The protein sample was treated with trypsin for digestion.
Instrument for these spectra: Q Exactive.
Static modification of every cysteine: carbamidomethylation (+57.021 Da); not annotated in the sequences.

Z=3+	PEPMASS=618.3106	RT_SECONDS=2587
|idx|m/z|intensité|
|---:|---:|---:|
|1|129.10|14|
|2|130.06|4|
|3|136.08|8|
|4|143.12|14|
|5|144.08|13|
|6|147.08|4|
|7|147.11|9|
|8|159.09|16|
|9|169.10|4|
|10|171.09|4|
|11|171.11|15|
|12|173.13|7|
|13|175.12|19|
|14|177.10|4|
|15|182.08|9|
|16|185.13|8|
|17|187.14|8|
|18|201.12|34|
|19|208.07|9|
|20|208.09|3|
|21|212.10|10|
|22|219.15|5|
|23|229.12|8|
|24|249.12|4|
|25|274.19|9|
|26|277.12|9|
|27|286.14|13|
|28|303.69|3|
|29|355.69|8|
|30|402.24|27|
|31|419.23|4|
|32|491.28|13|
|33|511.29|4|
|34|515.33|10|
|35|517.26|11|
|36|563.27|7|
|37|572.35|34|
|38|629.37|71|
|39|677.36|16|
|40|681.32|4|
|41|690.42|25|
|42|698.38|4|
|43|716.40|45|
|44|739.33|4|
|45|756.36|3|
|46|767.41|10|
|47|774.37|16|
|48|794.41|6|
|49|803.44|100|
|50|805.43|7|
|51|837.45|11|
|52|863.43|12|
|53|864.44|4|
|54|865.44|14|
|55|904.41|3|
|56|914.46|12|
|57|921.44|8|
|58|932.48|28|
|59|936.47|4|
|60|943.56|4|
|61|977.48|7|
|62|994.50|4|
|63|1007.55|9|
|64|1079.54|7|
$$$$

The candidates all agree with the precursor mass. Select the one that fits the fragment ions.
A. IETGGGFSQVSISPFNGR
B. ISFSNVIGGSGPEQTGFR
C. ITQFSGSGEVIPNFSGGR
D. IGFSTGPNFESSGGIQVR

D = IGFSTGPNFESSGGIQVR. Tally of matched b and y ions: 1 for A, 2 for B, 1 for C and 14 for D.

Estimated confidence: firm, 99%
What each peak is: {"a2": 143.12, "b2": 171.11, "y1": 175.12, "int(PN)": 212.10, "int(FE-CO)": 249.12, "y2": 274.19, "int(FE)": 277.12, "y3": 402.24, "y4": 515.33, "b6": 563.27, "y5": 572.35, "y6": 629.37, "y7": 716.40, "b8-H2O": 756.36, "b8": 774.37, "y8": 803.44, "b9-NH3": 904.41, "y9-H2O": 914.46, "b9": 921.44, "y9": 932.48, "y10": 1079.54}